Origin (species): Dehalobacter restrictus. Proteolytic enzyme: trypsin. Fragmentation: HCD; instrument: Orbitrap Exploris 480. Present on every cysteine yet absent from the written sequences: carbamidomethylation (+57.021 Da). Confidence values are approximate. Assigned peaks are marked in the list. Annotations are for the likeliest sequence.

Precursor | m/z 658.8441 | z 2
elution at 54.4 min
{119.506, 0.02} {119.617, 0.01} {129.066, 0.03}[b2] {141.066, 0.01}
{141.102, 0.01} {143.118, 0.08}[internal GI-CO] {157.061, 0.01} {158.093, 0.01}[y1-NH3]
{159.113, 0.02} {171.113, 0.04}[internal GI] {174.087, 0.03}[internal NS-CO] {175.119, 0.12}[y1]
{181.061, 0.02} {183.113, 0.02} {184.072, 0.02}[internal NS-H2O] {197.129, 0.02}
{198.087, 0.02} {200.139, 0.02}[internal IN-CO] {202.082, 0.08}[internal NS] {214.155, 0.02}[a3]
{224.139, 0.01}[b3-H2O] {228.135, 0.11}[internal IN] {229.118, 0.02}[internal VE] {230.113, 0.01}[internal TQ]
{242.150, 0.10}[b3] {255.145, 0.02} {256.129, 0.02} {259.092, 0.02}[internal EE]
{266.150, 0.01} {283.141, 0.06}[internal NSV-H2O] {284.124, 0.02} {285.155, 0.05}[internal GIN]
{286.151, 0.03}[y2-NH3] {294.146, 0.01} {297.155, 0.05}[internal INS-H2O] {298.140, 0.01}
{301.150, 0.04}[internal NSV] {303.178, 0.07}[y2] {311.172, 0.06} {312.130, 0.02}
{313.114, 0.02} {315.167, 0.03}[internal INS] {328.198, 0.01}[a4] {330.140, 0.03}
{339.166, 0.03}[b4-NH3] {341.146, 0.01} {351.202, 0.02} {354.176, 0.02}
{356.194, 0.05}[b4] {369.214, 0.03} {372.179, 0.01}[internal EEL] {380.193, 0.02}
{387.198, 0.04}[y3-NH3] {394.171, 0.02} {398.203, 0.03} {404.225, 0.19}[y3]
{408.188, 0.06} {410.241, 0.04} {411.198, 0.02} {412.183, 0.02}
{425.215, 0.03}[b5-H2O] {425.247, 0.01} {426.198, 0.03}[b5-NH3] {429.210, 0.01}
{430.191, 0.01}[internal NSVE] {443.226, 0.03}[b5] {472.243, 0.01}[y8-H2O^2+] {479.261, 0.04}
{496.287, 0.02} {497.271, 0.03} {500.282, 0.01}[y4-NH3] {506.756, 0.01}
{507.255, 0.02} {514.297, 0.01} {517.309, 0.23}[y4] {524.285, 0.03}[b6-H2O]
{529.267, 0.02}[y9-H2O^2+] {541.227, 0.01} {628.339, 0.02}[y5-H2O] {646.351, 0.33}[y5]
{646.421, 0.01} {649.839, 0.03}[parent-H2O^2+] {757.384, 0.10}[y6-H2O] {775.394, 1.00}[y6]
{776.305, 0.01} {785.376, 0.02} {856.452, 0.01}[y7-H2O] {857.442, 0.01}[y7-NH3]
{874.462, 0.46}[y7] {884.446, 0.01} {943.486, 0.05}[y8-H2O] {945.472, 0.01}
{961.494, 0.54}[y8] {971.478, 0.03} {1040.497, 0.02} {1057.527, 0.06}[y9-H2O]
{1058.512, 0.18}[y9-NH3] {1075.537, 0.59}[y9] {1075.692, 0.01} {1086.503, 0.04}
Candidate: AGINSVEELTQR 0.99
Modified residues: none; Chemical formula: C54H93N17O21; Calculated monoisotopic mass: 1315.6732 Da; Precursor mass error: +0.3 ppm; Explained intensity: 83%; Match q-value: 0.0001; Stretches of unproven order: A1-G2